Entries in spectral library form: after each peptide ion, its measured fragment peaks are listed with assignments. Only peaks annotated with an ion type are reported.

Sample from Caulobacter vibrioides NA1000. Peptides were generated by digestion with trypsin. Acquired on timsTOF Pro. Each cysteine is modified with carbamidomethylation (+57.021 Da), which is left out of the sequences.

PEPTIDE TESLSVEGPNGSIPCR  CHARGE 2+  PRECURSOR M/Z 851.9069
300.120	5	b3-H2O
335.150	3	y2
403.222	4	a4
413.203	6	b4-H2O
431.216	8	b4
432.204	100	y3
500.230	7	b5-H2O
518.245	14	b5
545.285	9	y4
589.321	3	a6
599.299	8	b6-H2O
617.306	4	b6
627.800	5	y12-H2O 2+
632.315	2	y5
689.350	6	y6
728.347	11	b7-H2O
746.352	6	b7
803.384	17	b8
900.439	9	b9
957.459	44	y9
1068.501	4	y10-H2O
1086.494	41	y10
1185.579	14	y11
1271.601	17	b13
Match confidence: 0.99

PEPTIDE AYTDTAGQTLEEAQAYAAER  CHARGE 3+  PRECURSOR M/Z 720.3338
207.112	4	a2
235.108	5	b2
259.092	8	internal EE
287.134	4	y2-NH3
304.160	6	y2
329.145	5	internal EAQ
330.130	4	internal EEA
336.153	4	b3
358.174	8	y3-NH3
375.199	14	y3
446.235	43	y4
451.187	5	b4
534.220	9	b5-H2O
552.230	13	b5
605.253	14	b6-H2O
609.299	100	y5
623.266	16	b6
662.284	5	b7-H2O
680.291	5	b7
680.335	91	y6
790.336	4	b8-H2O
790.381	12	y7-H2O
791.376	19	y7-NH3
808.348	16	b8
808.395	55	y7
862.413	8	y8-NH3
879.431	38	y8
891.383	26	b9-H2O
909.395	13	b9
1004.470	14	b10-H2O
1008.476	31	y9
1022.476	5	b10
1133.510	6	b11-H2O
1137.515	22	y10
1151.518	17	b11
1262.552	9	b12-H2O
Match confidence: 0.99

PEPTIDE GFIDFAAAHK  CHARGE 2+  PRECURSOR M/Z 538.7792
284.168	18	y2
314.170	38	y6-NH3 2+
318.177	14	b3
355.206	37	y3
497.283	31	y5
627.336	27	y6-NH3
644.354	21	y6
741.364	23	y7-H2O
759.388	100	y7
872.455	29	y8
Match confidence: 0.99